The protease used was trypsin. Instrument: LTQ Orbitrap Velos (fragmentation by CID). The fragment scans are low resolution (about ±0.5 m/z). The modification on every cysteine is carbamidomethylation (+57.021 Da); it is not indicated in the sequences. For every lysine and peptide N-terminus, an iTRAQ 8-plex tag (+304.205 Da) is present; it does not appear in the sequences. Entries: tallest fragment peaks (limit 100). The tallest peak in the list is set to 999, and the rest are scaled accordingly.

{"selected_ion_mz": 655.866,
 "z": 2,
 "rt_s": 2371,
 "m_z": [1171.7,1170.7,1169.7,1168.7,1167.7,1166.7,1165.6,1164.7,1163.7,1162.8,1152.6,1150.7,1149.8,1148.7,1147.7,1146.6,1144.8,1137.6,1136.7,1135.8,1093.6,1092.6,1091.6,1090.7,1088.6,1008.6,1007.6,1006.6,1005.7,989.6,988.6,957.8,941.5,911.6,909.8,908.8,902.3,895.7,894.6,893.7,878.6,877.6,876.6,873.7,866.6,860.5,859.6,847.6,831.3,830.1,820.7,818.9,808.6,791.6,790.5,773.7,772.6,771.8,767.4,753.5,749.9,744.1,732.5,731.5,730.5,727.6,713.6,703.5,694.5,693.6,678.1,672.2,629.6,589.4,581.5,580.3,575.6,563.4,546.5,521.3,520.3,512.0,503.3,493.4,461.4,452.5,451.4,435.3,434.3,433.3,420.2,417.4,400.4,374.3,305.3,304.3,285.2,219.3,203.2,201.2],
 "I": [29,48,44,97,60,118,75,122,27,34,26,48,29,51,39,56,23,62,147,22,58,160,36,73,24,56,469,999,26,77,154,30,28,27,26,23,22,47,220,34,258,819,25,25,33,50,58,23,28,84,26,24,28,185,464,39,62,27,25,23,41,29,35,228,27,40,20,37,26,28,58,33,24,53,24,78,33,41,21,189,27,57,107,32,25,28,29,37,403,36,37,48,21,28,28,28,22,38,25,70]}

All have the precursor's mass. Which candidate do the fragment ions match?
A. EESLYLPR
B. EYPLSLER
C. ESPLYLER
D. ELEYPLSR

Candidate C, ESPLYLER.

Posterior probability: 0.99
Assignments: 304.3 is y2+, 417.4 is y3+, 580.3 is y4+, 790.5 is y6+, 877.6 is y7+, 434.3 is b1+, 521.3 is b2+, 731.5 is b4+, 894.6 is b5+, 1136.7 is b7+, 563.4 is y4-NH3+, 859.6 is y7-H2O+, 503.3 is b2-H2O+, 876.6 is b5-H2O+, 493.4 is a2+, 435.3 is b1+ M+1, 581.5 is y4+ M+1, 732.5 is b4+ M+1, 791.6 is y6+ M+1, 878.6 is y7+ M+1, 895.7 is b5+ M+1, 1137.6 is b7+ M+1